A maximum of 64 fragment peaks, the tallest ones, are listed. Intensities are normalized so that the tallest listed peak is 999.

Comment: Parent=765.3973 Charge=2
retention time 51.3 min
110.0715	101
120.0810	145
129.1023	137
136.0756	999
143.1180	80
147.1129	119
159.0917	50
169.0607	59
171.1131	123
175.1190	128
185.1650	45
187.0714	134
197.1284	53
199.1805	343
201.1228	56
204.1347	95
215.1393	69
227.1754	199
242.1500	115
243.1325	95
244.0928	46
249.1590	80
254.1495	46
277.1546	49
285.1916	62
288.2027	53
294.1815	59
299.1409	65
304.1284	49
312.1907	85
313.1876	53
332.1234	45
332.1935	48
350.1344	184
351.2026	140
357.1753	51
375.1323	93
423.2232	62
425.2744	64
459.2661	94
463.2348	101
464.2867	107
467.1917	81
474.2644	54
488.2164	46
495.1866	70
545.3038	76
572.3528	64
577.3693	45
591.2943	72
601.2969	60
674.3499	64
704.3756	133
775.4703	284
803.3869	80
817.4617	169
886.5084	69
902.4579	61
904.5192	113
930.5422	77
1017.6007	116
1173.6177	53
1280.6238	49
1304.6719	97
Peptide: EGYYLEPTILFGK [almost certain, 99%]
Elemental formula: C74H108N14O21 | Error: -0.8 ppm | Matched intensity: 59% | Measured neutral mass: 1528.780 Da | Residues whose order the peaks leave open: E1-G2, P7-T8
Assignments: 136.0756 -> Y immonium, 199.1805 -> int. IL-CO, 775.4703 -> y7+, 227.1754 -> int. IL, 350.1344 -> b3+, 120.0810 -> F immonium, 351.2026 -> y3+, 129.1023 -> y1-H2O+, 187.0714 -> b2+, 147.1129 -> y1+, 1017.6007 -> y9+, 904.5192 -> y8+, 464.2867 -> y4+, 204.1347 -> y2+, 243.1325 -> int. LE, 312.1907 -> int. PTI, 249.1590 -> int. YL-CO, 495.1866 -> b4-H2O+, 215.1393 -> int. TI, 886.5084 -> y8-H2O+, 425.2744 -> int. PTIL, 169.0607 -> b2-H2O+, 294.1815 -> int. PTI-H2O, 197.1284 -> int. TI-H2O, 277.1546 -> int. YL, 332.1234 -> b3-H2O+, 577.3693 -> y5+

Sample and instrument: Sample species: Salmonella enterica subsp. enterica serovar Cerro. Sample details: strain: Cerro 87; material: cell lysate pull-down; medium: LB; treatment: PT-modified DNA probe B12 pull-down. Peptides were generated by digestion with trypsin. Mass spectrometer: Q Exactive.